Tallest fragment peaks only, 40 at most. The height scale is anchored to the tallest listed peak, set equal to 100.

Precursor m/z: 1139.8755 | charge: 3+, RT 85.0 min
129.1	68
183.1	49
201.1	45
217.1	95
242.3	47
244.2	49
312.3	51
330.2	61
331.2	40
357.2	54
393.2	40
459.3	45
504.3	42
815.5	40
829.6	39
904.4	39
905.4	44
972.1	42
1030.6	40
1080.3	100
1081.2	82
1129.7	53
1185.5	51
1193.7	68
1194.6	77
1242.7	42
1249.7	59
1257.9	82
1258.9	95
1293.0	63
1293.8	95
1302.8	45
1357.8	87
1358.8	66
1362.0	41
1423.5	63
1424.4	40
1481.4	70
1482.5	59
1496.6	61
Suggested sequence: SELQDMEAQQVSEAESAREQLQDLQDQIAK
Certainty: 0.90
Formula: C139H229N41O57S
Calculated monoisotopic mass: 3416.6002 Da
Precursor error: +1.3 ppm
Bonds covered: 11 of 29
Protein: Golgin subfamily A member 5 (Golga5, Q9QYE6)
Position in protein: 492-521
Species: Mus musculus
Measured neutral mass: 3416.605 Da
Residues whose order the peaks leave open: S1-E2, Q4-D5, E7-A8, S12-E13, A14-D23, L24-D26, Q27-K30
Peak assignments:
y1-H2O+	129.1
b2+	217.1
b3+	330.2
y4+	459.3
y7+	815.5
b15-H2O++	829.6
b8+	904.4
y17++	972.1
y19++	1080.3
y20++	1129.7
y21++	1193.7
y22++	1257.9
y23++ or b23-H2O++	1293.0
y24++	1357.8
y25++	1423.5

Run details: Sample organism: Mus musculus. Sample conditions: strain: Swiss; material: brain synaptic membrane fraction; time: postnatal day 15; extract: immunoprecipitation, on-bead tryptic digest. Peptides were generated by digestion with trypsin. Instrument used: Orbitrap Fusion Lumos. Fragmentation used: HCD. Fragment m/z values are accurate only to about 0.5.